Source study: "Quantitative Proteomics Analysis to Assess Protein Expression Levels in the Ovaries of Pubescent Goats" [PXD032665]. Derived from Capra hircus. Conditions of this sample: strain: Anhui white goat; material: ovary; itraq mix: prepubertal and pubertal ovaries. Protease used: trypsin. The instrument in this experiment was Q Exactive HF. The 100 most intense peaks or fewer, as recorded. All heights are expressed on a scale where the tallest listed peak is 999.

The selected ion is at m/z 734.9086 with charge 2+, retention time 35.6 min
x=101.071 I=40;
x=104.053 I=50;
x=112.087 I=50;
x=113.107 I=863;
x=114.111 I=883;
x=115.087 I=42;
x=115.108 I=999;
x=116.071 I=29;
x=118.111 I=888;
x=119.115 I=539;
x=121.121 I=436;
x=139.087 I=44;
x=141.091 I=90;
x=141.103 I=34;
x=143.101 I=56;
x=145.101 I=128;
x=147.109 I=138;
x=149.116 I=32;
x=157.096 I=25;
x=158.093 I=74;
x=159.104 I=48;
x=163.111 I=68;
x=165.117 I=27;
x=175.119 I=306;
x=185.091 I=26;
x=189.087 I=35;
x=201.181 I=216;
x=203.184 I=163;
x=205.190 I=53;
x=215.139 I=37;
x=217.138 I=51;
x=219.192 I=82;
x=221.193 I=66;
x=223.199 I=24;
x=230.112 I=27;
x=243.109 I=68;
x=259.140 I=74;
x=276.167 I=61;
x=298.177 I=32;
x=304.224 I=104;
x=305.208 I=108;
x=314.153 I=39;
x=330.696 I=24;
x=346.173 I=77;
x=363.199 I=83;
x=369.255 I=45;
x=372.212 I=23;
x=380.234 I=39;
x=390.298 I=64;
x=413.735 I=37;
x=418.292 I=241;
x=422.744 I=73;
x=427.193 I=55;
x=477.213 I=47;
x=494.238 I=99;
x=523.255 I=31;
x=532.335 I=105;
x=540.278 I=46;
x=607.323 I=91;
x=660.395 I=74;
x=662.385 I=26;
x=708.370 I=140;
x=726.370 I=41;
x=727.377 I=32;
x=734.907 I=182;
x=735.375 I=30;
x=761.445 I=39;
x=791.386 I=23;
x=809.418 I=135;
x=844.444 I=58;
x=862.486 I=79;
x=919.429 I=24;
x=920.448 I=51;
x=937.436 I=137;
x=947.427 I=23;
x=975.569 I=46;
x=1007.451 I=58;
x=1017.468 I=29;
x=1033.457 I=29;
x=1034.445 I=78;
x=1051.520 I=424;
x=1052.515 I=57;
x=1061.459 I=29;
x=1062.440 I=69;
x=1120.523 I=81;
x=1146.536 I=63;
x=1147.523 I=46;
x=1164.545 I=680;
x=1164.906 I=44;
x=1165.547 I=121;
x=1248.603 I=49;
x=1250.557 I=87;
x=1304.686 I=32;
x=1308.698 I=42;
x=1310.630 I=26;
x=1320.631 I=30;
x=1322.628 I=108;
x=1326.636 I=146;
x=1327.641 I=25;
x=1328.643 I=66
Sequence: [+304.2054]-LNQTTLMSTR
ID confidence: 99%
PTMs: an iTRAQ 8-plex tag on the N-terminus | Chemical formula: C54[13C]7H109N18[15N]O20S | Monoisotopic mass: 1467.8022 Da | Error: +0.3 ppm | Bonds covered: 9 of 9 | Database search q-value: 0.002 | Residues the ladder does not order: none
Assignments:
101.071: immonium Q
104.053: immonium M
112.087: immonium R-NH3
113.107: tag reporter
114.111: tag reporter
115.108: tag reporter
118.111: tag reporter
119.115: tag reporter
121.121: tag reporter
158.093: y(1)-NH3
175.119: y(1)
259.140: y(2)-NH3
276.167: y(2)
346.173: y(3)-NH3
363.199: y(3)
390.298: a(1)
418.292: b(1)
477.213: y(4)-NH3
494.238: y(4)
532.335: b(2)
607.323: y(5)
660.395: b(3)
708.370: y(6)
734.907: parent(2+)
761.445: b(4)
809.418: y(7)
862.486: b(5)
920.448: y(8)-NH3
975.569: b(6)
1051.520: y(9)
1052.515: y(9) M+1